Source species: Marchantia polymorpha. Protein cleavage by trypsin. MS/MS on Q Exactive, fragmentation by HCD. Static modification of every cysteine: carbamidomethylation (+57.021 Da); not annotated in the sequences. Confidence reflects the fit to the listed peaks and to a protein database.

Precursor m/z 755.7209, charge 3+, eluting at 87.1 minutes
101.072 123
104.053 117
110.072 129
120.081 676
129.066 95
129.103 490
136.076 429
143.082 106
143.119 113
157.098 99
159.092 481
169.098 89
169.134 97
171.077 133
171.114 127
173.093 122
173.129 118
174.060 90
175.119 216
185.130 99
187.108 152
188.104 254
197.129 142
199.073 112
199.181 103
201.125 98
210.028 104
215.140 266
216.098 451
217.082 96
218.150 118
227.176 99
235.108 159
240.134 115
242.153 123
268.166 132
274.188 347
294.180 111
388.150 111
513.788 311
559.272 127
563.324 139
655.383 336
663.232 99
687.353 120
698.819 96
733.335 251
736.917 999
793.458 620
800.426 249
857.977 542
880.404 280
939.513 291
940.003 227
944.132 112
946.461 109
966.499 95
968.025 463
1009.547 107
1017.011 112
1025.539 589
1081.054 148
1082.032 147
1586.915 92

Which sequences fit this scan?
NTDGYEIYALVPGLAREEVR
Confidence: secure

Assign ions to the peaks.
175.12: y1
274.19: y2
513.79: y9++
563.32: y10++
655.38: y12++
736.92: y13++
793.46: y14++
857.98: y15++
939.51: y16++
968.03: y17++
1025.54: y18++
216.10: b2
388.15: b4
1009.55: y9-NH3
199.07: b2-NH3
663.23: b6-NH3
188.10: a2
143.12: internal-GL-CO
169.13: internal-VP-CO
171.11: internal-GL
185.13: internal-AL
197.13: internal-VP
217.08: internal-TD
235.11: internal-YA
242.15: internal-GLA
268.17: internal-PGL
136.08: immonium Y

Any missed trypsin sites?
The count is 1, after R16.

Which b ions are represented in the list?
b2 and b4.

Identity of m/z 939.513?
Identity of m/z 939.513: y16++ - the last 16 residues (YEIYALVPGLAREEVR), charge 2+.